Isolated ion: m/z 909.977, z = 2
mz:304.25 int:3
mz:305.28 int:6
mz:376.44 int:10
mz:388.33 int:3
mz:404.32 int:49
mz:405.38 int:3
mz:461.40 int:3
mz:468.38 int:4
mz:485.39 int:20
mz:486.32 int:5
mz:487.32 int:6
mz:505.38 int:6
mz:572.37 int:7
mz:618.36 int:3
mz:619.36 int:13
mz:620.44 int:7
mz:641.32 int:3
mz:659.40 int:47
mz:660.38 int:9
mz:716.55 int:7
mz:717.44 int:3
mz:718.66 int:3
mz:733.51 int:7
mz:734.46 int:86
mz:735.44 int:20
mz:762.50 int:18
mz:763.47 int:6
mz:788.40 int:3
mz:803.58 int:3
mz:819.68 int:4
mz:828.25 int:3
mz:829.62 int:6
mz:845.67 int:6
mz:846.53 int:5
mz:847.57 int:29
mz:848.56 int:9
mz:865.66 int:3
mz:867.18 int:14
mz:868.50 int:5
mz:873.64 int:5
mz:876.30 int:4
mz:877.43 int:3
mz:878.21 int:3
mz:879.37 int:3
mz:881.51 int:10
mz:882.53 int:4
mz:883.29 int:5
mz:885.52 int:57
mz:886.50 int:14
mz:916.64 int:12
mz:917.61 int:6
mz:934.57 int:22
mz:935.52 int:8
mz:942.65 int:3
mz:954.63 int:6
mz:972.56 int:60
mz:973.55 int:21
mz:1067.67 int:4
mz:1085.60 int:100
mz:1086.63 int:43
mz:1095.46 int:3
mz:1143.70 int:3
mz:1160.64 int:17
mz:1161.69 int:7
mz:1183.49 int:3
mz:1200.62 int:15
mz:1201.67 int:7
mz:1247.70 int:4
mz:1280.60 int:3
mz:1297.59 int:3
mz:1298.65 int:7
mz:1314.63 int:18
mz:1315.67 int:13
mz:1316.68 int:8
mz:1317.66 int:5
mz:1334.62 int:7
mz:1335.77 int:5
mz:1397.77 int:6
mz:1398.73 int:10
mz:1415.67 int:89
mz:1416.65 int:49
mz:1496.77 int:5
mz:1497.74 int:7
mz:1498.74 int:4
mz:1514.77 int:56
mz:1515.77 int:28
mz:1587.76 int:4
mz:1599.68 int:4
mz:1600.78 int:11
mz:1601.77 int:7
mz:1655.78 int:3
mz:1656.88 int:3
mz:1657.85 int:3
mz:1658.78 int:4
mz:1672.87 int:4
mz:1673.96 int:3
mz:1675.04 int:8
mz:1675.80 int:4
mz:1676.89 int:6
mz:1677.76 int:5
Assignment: [iTRAQ8plex]-VTNDISPESSPGVGR
Confidence in the match: almost certain
Share of listed intensity explained: 73%
Protein: Pericentriolar material 1 (Pcm1, A0A8I5ZUW5)
Assigned peaks: 376.44 is a(1); 388.33 is y(4); 404.32 is b(1); 405.38 is b(1) isotope; 468.38 is y(5)-NH3; 485.39 is y(5); 486.32 is y(5) isotope; 487.32 is b(2)-H2O; 505.38 is b(2); 572.37 is y(6); 619.36 is b(3); 641.32 is y(7)-H2O; 659.40 is y(7); 660.38 is y(7) isotope; 734.46 is b(4); 735.44 is b(4) isotope; 788.40 is y(8); 829.62 is b(5)-H2O; 847.57 is b(5); 848.56 is b(5) isotope; 868.50 is y(9)-NH3; 885.52 is y(9); 886.50 is y(9) isotope; 916.64 is b(6)-H2O; 934.57 is b(6); 935.52 is b(6) isotope; 972.56 is y(10); 973.55 is y(10) isotope; 1067.67 is y(11)-H2O; 1085.60 is y(11); 1086.63 is y(11) isotope; 1143.70 is b(8)-NH3; 1160.64 is b(8); 1161.69 is b(8) isotope; 1200.62 is y(12); 1201.67 is y(12) isotope; 1247.70 is b(9); 1297.59 is y(13)-NH3; 1314.63 is y(13); 1315.67 is y(13) isotope; 1334.62 is b(10); 1335.77 is b(10) isotope; 1397.77 is y(14)-H2O; 1398.73 is y(14)-NH3; 1415.67 is y(14); 1416.65 is y(14) isotope

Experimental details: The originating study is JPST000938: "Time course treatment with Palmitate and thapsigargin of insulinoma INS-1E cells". The sample was taken from Rattus rattus. Recorded for this sample: material: INS-1E insulinoma cells; strain: INS-1E. Proteins were digested with trypsin. Run on LTQ Orbitrap Velos, fragmented with CID. Fragment m/z values are accurate only to about 0.5.